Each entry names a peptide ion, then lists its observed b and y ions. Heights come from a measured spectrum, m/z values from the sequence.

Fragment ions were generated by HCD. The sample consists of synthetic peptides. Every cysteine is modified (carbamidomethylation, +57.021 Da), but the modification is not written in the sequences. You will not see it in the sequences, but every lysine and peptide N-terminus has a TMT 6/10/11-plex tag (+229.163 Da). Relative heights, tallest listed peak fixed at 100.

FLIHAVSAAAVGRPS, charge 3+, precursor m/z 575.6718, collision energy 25
Masse 203.103 Int. 11 [y2]
Masse 359.204 Int. 4 [y3]
Masse 370.736 Int. 61 [b4^2]
Masse 406.255 Int. 100 [b5^2]
Masse 416.225 Int. 25 [y4]
Masse 455.789 Int. 65 [b6^2]
Masse 499.305 Int. 33 [b7^2]
Masse 515.294 Int. 25 [y5]
Masse 534.824 Int. 19 [b8^2]
Masse 561.804 Int. 4 [y12^2]
Masse 570.342 Int. 65 [b9^2]
Masse 586.331 Int. 41 [y6]
Masse 603.407 Int. 14 [b3]
Masse 605.861 Int. 36 [b10^2]
Masse 655.395 Int. 15 [b11^2]
Masse 657.368 Int. 34 [y7]
Masse 683.906 Int. 5 [b12^2]
Masse 728.405 Int. 23 [y8]
Masse 740.466 Int. 5 [b4]
Masse 761.956 Int. 14 [b13^2]
Masse 815.437 Int. 52 [y9]
Masse 914.505 Int. 19 [y10]
Masse 985.543 Int. 7 [y11]

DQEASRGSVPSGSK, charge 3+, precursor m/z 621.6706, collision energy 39
Masse 345.197 Int. 32 [b1]
Masse 352.711 Int. 32 [y5^2]
Masse 376.276 Int. 23 [y1]
Masse 458.738 Int. 14 [b6^2]
Masse 463.308 Int. 14 [y2]
Masse 473.256 Int. 14 [b2]
Masse 487.249 Int. 5 [b7^2]
Masse 520.329 Int. 18 [y3]
Masse 530.765 Int. 18 [b8^2]
Masse 580.299 Int. 23 [b9^2]
Masse 602.298 Int. 27 [b3]
Masse 607.361 Int. 32 [y4]
Masse 631.357 Int. 32 [y11^2]
Masse 673.335 Int. 18 [b4]
Masse 695.878 Int. 5 [y12^2]
Masse 700.852 Int. 5 [b12^2]
Masse 704.414 Int. 100 [y5]
Masse 759.907 Int. 41 [y13^2]
Masse 947.536 Int. 9 [y8]
Masse 1159.590 Int. 5 [b9]

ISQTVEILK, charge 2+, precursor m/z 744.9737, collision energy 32
Masse 343.254 Int. 85 [b1]
Masse 376.276 Int. 84 [y1]
Masse 430.286 Int. 28 [b2]
Masse 489.360 Int. 56 [y2]
Masse 558.345 Int. 30 [b3]
Masse 602.444 Int. 40 [y3]
Masse 659.393 Int. 40 [b4]
Masse 731.486 Int. 50 [y4]
Masse 758.461 Int. 33 [b5]
Masse 830.555 Int. 27 [y5]
Masse 887.504 Int. 70 [b6]
Masse 931.603 Int. 41 [y6]
Masse 1000.588 Int. 53 [b7]
Masse 1059.661 Int. 17 [y7]
Masse 1113.672 Int. 43 [b8]
Masse 1146.693 Int. 100 [y8]

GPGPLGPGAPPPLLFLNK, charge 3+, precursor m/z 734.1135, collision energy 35
Masse 287.192 Int. 2 [b1]
Masse 376.276 Int. 27 [y1]
Masse 441.266 Int. 11 [b3]
Masse 490.319 Int. 37 [y2]
Masse 537.350 Int. 6 [y7^2]
Masse 585.876 Int. 56 [y8^2]
Masse 603.403 Int. 27 [y3]
Masse 634.402 Int. 44 [y9^2]
Masse 651.403 Int. 24 [b5]
Masse 708.424 Int. 44 [b6]
Masse 750.471 Int. 37 [y4]
Masse 862.498 Int. 27 [b8]
Masse 863.555 Int. 19 [y5]
Masse 933.536 Int. 100 [b9]
Masse 976.639 Int. 5 [y6]
Masse 1030.588 Int. 3 [b10]
Masse 1073.692 Int. 28 [y7]
Masse 1170.745 Int. 22 [y8]
Masse 1267.798 Int. 17 [y9]